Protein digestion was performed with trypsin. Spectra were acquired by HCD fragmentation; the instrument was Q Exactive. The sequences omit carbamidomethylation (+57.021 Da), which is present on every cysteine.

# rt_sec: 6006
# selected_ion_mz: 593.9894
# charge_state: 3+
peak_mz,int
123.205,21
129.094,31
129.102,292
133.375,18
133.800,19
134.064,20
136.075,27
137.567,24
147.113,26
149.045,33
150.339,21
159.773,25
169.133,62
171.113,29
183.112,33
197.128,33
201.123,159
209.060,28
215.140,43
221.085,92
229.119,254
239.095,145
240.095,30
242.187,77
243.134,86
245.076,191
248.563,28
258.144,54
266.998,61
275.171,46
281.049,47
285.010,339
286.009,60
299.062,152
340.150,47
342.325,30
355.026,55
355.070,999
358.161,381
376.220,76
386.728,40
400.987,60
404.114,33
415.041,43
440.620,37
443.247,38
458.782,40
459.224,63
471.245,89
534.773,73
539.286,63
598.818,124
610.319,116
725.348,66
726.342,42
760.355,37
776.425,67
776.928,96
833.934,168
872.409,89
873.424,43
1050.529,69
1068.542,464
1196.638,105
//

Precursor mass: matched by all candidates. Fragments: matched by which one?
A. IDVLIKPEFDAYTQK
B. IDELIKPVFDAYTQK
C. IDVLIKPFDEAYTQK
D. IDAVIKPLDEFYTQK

The answer is B.

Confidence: confident, 99%
Identified fragments: y1-H2O at 129.102 | imm. Y at 136.075 | y1 at 147.113 | internal-PV-CO at 169.133 | internal-PV at 197.128 | a2 at 201.123 | internal-EL-CO at 215.140 | b2 at 229.119 | internal-IK at 242.187 | internal-EL at 243.134 | internal-DE at 245.076 | y2-NH3 at 258.144 | y2 at 275.171 | b3-H2O at 340.150 | b3 at 358.161 | y3 at 376.220 | a4 at 443.247 | internal-PVFD at 459.224 | b4 at 471.245 | y9++ at 534.773 | y4 at 539.286 | y10++ at 598.818 | y5 at 610.319 | y6 at 725.348 | y13++ at 776.425 | y13++ isotope at 776.928 | y14++ at 833.934 | y7 at 872.409 | y9-H2O at 1050.529 | y9 at 1068.542 | y10 at 1196.638